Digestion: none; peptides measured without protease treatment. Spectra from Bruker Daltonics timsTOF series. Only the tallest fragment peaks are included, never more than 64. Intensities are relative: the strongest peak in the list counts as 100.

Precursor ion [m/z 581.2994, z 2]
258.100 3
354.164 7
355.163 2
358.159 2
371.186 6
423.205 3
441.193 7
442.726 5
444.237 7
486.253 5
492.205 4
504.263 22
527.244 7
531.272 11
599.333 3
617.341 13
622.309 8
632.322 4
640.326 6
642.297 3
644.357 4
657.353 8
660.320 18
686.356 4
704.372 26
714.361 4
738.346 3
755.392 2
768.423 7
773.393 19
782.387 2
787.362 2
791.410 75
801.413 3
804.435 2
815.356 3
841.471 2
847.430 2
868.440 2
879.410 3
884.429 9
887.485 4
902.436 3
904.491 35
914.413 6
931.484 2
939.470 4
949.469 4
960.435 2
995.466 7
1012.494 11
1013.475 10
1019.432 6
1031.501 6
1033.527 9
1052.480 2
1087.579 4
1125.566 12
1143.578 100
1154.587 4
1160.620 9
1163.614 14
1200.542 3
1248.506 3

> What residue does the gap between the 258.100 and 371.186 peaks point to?
The interval measures 113.086 and matches leucine or isoleucine (L/I), residue mass 113.084.

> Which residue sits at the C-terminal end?
It is leucine or isoleucine (L/I).

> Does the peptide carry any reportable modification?
No reportable modification.

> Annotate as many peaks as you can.
258.10  b2
354.16  b3-NH3
355.16  b3-NH3 M+1
358.16  y3-H2O
371.19  b3
441.19  b4-NH3
442.73  b8-NH3++
444.24  y8-NH3++
486.25  y4-H2O
504.26  y4
527.24  b5-H2O
599.33  y5-H2O
617.34  y5
640.33  b6-H2O
686.36  y6-H2O
704.37  y6
768.42  b7-H2O
773.39  y7-H2O
791.41  y7
884.43  b8-NH3
887.49  y8-NH3
904.49  y8
1012.49  b9-H2O
1013.48  b9-NH3
1033.53  y9

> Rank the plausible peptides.
QEISSLKDEL - 0.99

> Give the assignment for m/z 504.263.
m/z 504.263 is due to y4, that is, the last 4 residues (KDEL), charge 1+.